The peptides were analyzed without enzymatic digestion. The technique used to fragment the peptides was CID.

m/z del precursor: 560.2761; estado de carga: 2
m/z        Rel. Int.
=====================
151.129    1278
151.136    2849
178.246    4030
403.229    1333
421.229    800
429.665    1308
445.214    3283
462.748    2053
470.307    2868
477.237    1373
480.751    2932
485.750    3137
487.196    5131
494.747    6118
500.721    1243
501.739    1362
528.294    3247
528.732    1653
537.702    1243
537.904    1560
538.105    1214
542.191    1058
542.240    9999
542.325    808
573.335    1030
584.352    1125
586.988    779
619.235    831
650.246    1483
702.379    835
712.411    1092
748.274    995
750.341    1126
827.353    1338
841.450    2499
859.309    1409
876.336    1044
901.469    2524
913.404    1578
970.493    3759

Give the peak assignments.
* 970.493 = b8
* 485.750 = b8(2+)
* 470.307 = b4
* 841.450 = b7
* 650.246 = y5
* 477.237 = b8-17(2+)
* 584.352 = b5
* 712.411 = b6
* 421.229 = b7(2+)

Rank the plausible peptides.
TRVLNQEEM
Chance of being right: 0.99
Close rivals: none found
Probable co-eluting peptide: FPQEGMHQM(ox) (2+, m/z 560.73): y5 619.235, y6 748.274, b7 827.353, y7 876.336